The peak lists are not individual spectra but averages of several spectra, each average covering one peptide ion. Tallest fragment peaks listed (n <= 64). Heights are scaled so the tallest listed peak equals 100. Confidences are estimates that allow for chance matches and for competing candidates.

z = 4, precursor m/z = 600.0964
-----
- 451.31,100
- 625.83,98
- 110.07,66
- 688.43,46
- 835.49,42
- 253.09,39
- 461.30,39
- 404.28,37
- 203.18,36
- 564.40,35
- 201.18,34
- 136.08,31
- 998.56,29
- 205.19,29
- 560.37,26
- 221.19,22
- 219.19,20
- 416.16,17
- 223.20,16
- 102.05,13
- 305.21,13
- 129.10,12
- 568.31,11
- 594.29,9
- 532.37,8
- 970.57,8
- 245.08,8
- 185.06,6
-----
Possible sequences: {"[iTRAQ8plex]-VGVQFYHDLIDELLK[iTRAQ8plex]": "99%"}
PTMs: an iTRAQ 8-plex tag on the N-terminus and an iTRAQ 8-plex tag on K15
Elemental formula: C98[13C]14H177N25[15N]2O30
Backbone bonds with an ion: 10 of 14
Species: Arabidopsis thaliana
Order not fixed by the main ion series: L9-L13
Fragment annotation: 102.05 is E immonium, 110.07 is H immonium, 136.08 is Y immonium, 245.08 is int. DE, 253.09 is int. HD, 305.21 is intact tag, 404.28 is b1, 416.16 is int. YHD, 451.31 is y1, 461.30 is b2, 532.37 is a3, 560.37 is b3, 564.40 is y2, 568.31 is b7++, 625.83 is b8++, 688.43 is b4, 835.49 is b5, 970.57 is a6, 998.56 is b6

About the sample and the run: In terms of species, the sample is from Arabidopsis thaliana. Fragmentation was done with HCD.